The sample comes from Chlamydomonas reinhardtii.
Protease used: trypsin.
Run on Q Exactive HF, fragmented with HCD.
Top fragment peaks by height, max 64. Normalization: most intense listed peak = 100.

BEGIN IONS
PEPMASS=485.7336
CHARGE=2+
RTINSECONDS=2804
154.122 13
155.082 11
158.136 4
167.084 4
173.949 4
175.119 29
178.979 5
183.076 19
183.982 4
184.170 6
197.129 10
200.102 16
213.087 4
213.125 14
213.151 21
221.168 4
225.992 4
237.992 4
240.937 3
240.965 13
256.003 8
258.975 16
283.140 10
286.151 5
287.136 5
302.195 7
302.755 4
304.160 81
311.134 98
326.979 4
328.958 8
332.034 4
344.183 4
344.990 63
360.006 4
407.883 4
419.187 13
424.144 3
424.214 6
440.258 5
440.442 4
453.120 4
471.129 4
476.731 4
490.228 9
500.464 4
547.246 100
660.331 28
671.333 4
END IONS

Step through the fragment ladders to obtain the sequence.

The precursor at m/z 485.7336, charge 2+, has a neutral mass of 969.453 Da.

y ladder, read from the C-terminal end, beginning with water plus a proton (19.018):
y1 175.119: +156.101 = R
y2 304.160: +129.041 = E
y3 419.187: +115.027 = D
y4 490.228: +71.041 = A
y5 547.246: +57.018 = G
y6 660.331: +113.085 = L/I
From the end of the y ladder to the whole peptide (MH+): 310.13 = a gap that may be F + Y (this step gives no order)

b ladder, starting at 1.007 for a proton, read from the N-terminus:
b? 183.076: +182.069 = a gap of unknown composition
b? 311.134: +128.058 = Q
b? 424.214: +113.080 = L/I

These singly charged ions give only part of the sequence: [gap 182.069]QLGADER. I and L are not distinguished.

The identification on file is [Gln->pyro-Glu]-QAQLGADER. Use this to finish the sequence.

[Gln->pyro-Glu]-QA weighs 182.069, for the gap of 182.069.
Whole peptide: calculated 969.452 Da, measured 969.453.

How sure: 99%
What each peak is:
175.119: y1
304.160: y2
419.187: y3
490.228: y4
547.246: y5
660.331: y6
183.076: b2
311.134: b3
424.214: b4
286.151: y2-H2O
287.136: y2-NH3
155.082: a2
283.140: a3
476.731: precursor-H2O^2
200.102: int. AQ